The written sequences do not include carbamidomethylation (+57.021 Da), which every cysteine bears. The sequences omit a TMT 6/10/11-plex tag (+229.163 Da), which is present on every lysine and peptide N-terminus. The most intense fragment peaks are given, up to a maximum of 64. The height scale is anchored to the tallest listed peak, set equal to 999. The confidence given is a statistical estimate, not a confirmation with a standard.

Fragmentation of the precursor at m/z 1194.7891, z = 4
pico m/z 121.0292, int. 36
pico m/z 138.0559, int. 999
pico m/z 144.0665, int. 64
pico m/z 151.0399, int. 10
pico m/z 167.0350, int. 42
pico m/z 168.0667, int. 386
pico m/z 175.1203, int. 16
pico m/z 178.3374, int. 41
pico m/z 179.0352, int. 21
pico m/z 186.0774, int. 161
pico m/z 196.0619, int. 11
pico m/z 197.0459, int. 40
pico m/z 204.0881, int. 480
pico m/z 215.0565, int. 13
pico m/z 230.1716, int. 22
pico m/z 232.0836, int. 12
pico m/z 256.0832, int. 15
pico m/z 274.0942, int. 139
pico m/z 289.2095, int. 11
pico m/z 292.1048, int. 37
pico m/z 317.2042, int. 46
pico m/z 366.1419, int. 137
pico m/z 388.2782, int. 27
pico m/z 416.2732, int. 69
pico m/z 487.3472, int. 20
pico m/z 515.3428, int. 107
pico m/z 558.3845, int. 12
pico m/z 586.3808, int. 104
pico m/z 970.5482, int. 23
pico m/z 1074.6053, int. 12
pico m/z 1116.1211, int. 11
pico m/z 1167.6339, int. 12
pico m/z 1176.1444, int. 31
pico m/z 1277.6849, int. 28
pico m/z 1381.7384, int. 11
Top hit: SVVAPATDGGLNLTSTFLR plus an N-glycan near 2628 Da; its composition is open
Est. probability: 0.90
Annotated peaks: 138.0559 -> oxonium HexNAc fragment, 144.0665 -> oxonium HexNAc fragment, 168.0667 -> oxonium HexNAc-2H2O, 175.1203 -> y1, 186.0774 -> oxonium HexNAc-H2O, 204.0881 -> oxonium HexNAc, 230.1716 -> cleaved tag, 274.0942 -> oxonium NeuAc-H2O, 289.2095 -> a1, 292.1048 -> oxonium NeuAc, 317.2042 -> b1, 366.1419 -> oxonium HexHexNAc, 388.2782 -> a2, 416.2732 -> b2, 487.3472 -> a3, 515.3428 -> b3, 558.3845 -> a4, 586.3808 -> b4, 970.5482 -> b8, 1074.6053 -> Y0++, 1176.1444 -> Y1++, 1277.6849 -> Y2++

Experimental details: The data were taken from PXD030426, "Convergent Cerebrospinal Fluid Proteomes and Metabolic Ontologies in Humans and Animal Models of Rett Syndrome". Species listed for the study: Homo sapiens and Rattus norvegicus. Digestion protease: trypsin. Mass spectrometer: Orbitrap Fusion Lumos. Fragmentation method: HCD.